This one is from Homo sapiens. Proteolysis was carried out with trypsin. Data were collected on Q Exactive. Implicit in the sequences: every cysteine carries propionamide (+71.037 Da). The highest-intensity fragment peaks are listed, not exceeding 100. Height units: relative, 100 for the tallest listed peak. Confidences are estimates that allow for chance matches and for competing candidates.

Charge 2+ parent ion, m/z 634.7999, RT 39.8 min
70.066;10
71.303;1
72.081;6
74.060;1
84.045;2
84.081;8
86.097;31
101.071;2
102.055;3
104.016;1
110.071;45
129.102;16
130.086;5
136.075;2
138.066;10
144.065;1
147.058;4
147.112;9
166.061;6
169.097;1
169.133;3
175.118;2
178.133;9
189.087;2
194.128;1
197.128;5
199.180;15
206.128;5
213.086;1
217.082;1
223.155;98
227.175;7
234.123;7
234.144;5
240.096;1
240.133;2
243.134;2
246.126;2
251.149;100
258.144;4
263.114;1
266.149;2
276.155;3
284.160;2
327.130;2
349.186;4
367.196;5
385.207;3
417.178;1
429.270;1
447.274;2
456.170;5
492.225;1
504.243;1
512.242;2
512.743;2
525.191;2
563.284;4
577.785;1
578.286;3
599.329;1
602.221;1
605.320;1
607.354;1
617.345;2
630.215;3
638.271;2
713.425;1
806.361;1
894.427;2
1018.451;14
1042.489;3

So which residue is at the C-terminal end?
Lysine, written K.

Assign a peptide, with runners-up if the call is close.
HLPDNECIEK (99%)

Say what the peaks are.
b(2)+	251.149
a(2)+	223.155
imm H	110.071
imm L/I	86.097
y(1)-H2O+	129.102
y(8)+	1018.451
imm P	70.066
y(1)+	147.112
imm K-NH3	84.081
y(1)-NH3+	130.086
internal PDNE	456.170
y(2)-H2O+	258.144
y(4)+	563.284
imm E	102.055
internal PDNEC	630.215
y(2)+	276.155
imm E-H2O	84.045
internal IE	243.134
internal PDN	327.130
internal PD	213.086
internal ECI	417.178

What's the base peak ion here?
m/z 251.149 is labelled b(2)+, which refers to the first 2 residues (HL), charge 1+.

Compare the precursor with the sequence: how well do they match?
Calculation gives m/z 634.8006, hence an error of -1.1 ppm.